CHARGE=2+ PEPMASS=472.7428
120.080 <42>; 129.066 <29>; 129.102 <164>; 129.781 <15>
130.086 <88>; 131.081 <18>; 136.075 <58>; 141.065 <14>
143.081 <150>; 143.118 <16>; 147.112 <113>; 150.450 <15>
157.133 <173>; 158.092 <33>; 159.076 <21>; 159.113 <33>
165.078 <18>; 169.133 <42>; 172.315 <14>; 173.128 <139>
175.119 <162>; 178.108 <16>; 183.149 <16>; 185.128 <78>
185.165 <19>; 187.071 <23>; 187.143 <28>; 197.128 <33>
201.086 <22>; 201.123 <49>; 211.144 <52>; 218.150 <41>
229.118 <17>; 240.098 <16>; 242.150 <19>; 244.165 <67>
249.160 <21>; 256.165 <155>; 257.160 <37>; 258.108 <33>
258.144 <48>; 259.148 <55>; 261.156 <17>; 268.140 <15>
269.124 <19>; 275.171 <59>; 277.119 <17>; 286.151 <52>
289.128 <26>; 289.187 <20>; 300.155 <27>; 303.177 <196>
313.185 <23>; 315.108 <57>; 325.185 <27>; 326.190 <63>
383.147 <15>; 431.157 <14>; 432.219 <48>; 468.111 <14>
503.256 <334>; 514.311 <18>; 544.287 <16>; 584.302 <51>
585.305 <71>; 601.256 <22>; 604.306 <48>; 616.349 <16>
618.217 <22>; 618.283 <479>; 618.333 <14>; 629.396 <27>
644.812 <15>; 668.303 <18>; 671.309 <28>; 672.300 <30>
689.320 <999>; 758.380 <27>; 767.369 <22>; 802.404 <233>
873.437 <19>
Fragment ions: 175.12 = y1 +R | 303.18 = y2 +Q | 432.22 = y3 +E | 503.26 = y4 +A | 618.28 = y5 +D | 689.32 = y6 +A | 802.40 = y7 +I | 873.44 = y8 +A | 143.08 = b2 +AA | 256.17 = b3 +I | 158.09 = y1-NH3 | 286.15 = y2-NH3 | 601.26 = y5-NH3 | 671.31 = y6-H2O | 672.30 = y6-NH3 | 157.13 = int AI-CO | 159.08 = int AD-CO | 185.13 = int AI | 187.07 = int AD | 201.09 = int AE | 240.10 = int EQ-H2O | 258.11 = int EQ | 300.16 = int IAD
Peptide matches:
- AAIADAEQR, near certain
Modified residues: none; Monoisotopic mass: 943.4723 Da; Precursor mass error: -1.3 ppm; Share of listed intensity explained: 61%; Backbone bonds with an ion: 8 of 8; Neutral mass: 943.471 Da; Specificity: one end was not made by the enzyme; Order not fixed by the main ion series: none

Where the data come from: The biological source of the sample is Marchantia polymorpha. Digested with trypsin. Instrument: Orbitrap Exploris 480; fragmentation: HCD.